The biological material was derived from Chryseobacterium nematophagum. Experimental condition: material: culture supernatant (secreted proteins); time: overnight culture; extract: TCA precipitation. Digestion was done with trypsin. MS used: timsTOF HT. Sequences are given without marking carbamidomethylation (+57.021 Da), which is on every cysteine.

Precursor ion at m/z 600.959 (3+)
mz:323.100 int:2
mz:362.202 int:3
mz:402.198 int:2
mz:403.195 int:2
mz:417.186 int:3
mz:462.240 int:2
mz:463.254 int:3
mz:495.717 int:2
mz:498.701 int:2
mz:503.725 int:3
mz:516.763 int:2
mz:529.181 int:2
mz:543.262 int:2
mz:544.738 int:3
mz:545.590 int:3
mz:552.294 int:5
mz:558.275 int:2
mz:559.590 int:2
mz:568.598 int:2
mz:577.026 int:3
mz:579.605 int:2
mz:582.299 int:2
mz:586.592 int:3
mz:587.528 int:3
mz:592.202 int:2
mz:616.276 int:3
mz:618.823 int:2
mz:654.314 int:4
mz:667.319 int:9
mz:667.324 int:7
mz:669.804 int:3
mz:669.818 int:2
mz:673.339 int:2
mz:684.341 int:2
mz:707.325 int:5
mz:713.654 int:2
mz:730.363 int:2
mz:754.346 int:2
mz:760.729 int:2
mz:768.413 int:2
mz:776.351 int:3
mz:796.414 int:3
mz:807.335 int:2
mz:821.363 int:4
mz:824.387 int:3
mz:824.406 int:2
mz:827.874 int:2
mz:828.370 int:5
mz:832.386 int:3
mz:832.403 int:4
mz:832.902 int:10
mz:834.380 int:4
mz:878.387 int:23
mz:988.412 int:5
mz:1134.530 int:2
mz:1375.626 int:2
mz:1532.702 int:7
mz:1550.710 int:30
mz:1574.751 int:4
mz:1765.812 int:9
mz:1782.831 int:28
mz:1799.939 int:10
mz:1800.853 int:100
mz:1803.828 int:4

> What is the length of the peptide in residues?
Length: 16 residues.

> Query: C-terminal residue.
K, lysine.

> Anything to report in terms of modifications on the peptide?
No modification to report.

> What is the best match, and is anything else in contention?
HLGMIDKQGNEDTQSK, probability 0.99

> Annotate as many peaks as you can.
y3 362.202 | b8++ 462.240 | y4 463.254 | y9++ 503.725 | b5 552.294 | y11-H2O++ 616.276 | b6 667.324 | b12++ 669.804 | y6 707.325 | y7 821.363 | b15++ 827.874 | y15++ 832.403 | y8 878.387 | y10 1134.530 | y14-H2O 1532.702 | y14 1550.710 | precursor 1800.853

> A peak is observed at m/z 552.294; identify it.
m/z 552.294 represents b5, namely the first 5 residues (HLGMI), charge 1+.

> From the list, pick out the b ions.
b5, b6, b8, b12 and b15.